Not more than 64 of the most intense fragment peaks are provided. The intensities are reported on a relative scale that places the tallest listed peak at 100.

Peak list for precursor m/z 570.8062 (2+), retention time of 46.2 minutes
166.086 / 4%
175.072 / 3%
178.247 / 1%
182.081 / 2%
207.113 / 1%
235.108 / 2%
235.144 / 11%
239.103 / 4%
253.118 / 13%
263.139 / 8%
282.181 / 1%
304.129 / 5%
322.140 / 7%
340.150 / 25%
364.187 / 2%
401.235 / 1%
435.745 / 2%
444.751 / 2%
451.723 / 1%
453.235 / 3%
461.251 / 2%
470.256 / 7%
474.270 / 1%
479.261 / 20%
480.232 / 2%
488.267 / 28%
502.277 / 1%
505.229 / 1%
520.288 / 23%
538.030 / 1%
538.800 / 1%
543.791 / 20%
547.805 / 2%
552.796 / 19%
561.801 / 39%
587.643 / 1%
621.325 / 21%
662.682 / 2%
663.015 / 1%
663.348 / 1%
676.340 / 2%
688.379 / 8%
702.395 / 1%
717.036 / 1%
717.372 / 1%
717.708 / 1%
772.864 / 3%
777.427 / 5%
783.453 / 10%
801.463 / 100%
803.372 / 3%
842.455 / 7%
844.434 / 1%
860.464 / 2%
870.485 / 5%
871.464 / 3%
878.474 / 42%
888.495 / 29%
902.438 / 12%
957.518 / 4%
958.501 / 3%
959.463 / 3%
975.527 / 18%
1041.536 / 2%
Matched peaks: 166.09 y_1; 175.07 internal SS; 235.11 y_2-H2O; 235.14 a_2; 253.12 y_2; 263.14 b_2; 282.18 internal PAI; 322.14 y_3-H2O; 340.15 y_3; 364.19 b_3; 401.24 b_7(2+); 435.75 b_8-H2O(2+); 444.75 b_8(2+); 453.24 y_4; 479.26 b_9-H2O(2+); 488.27 b_9(2+); 502.28 b_4-H2O; 520.29 b_4; 561.80 precursor-H2O(2+); 621.33 y_6; 688.38 b_6; 777.43 y_7; 783.45 b_7-H2O; 801.46 b_7; 860.46 y_8-H2O; 870.49 b_8-H2O; 871.46 b_8-NH3; 878.47 y_8; 888.50 b_8; 957.52 b_9-H2O; 958.50 b_9-NH3; 975.53 b_9; 1041.54 y_9
Candidate: VYTRPAISSF 0.99
Modified residues: none
Chemical formula: C53H81N13O15
Theoretical neutral mass: 1139.5975 Da
Mass error: +0.3 ppm
Bond coverage: 8 of 9
Source protein: Nuclear pore complex protein Nup153 (NUP153, P49790)
Protein's organism: Homo sapiens

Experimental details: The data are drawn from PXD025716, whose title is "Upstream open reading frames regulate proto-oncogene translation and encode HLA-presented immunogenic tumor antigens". The sample was obtained from Homo sapiens. Digestion protocol: none (no protease). Method used for fragmentation: CID.